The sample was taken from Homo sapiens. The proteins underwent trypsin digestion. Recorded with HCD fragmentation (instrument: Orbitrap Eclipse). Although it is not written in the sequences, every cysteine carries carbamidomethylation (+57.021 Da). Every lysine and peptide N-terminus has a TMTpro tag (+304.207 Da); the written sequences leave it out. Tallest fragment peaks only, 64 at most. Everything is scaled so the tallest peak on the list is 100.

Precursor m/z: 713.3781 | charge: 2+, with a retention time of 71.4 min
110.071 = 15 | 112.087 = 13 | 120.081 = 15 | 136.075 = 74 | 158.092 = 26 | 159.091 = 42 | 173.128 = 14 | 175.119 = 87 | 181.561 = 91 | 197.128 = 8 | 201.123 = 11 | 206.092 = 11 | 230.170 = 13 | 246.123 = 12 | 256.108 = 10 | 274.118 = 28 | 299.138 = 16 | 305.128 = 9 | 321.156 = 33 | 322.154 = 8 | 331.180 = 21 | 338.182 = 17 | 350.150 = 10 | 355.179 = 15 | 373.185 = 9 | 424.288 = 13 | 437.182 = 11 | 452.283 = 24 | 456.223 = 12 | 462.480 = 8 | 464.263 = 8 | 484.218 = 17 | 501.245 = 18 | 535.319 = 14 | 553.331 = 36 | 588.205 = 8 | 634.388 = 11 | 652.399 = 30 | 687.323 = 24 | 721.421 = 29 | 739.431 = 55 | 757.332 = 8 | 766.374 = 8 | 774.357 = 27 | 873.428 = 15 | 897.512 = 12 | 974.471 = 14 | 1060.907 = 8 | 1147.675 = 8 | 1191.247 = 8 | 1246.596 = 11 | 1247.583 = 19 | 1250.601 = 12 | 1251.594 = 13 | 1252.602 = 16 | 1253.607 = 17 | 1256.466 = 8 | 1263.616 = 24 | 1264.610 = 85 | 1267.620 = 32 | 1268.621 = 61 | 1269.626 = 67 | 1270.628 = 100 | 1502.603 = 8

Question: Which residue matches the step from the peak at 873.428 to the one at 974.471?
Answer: Observed 101.043, residue mass 101.048, matched to threonine (T).

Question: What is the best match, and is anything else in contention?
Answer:
* FTVSWYYR	0.99

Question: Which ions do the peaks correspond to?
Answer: immonium R-17 at 112.087, immonium F at 120.081, immonium Y at 136.075, y1-17 at 158.092, immonium W at 159.091, int(TV-28) at 173.128, y1 at 175.119, int(TV) at 201.123, int(SW-28) at 246.123, int(SW-18) at 256.108, int(SW) at 274.118, y2-17 at 321.156, int(WY-28) at 322.154, y2 at 338.182, int(WY) at 350.150, int(VSW-18) at 355.179, int(VSW) at 373.185, a1 at 424.288, int(SWY) at 437.182, b1 at 452.283, y3-17 at 484.218, y3 at 501.245, b2-18 at 535.319, b2 at 553.331, b3-18 at 634.388, b3 at 652.399, y4 at 687.323, b4-18 at 721.421, b4 at 739.431, y5-17 at 757.332, y5 at 774.357, y6 at 873.428, y7 at 974.471

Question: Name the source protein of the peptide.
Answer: Prostaglandin F2 receptor negative regulator (PTGFRN, Q9P2B2), residues 443 to 450.

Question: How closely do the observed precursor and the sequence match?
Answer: Calculation gives m/z 713.3779, hence an error of +0.2 ppm.